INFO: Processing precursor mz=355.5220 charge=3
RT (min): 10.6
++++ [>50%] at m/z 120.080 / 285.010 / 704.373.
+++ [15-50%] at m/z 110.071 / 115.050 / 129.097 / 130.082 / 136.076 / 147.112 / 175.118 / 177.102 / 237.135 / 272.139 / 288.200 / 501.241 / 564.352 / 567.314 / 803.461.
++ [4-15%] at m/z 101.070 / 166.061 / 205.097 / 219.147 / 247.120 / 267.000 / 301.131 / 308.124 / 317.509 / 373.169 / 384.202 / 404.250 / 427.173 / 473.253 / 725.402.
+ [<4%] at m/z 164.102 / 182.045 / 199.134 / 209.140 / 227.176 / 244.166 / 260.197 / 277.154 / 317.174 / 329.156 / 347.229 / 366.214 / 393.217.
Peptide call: GGFVHYGSIK
Estimated probability: 99%
Modified residues: none
Theoretical neutral mass: 1063.5451 Da
Precursor error: -0.9 ppm
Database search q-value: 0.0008
Specificity: one end was not made by the enzyme
Order not fixed by the main ion series: F3-V4
Fragment matches: 120.080 [immonium F]; 704.373 [y6]; 136.076 [immonium Y]; 567.314 [y5]; 177.102 [GF-28 internal]; 147.112 [y1]; 110.071 [immonium H]; 237.135 [VH internal]; 115.050 [b2]; 404.250 [y4]; 384.202 [FVH internal]; 301.131 [HY internal]; 205.097 [GF internal]; 317.509 [y8^3+]; 308.124 [YGS internal]; 393.217 [y7-18^2+]; 260.197 [y2]; 209.140 [VH-28 internal]; 347.229 [y3]

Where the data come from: Cleavage enzyme: trypsin.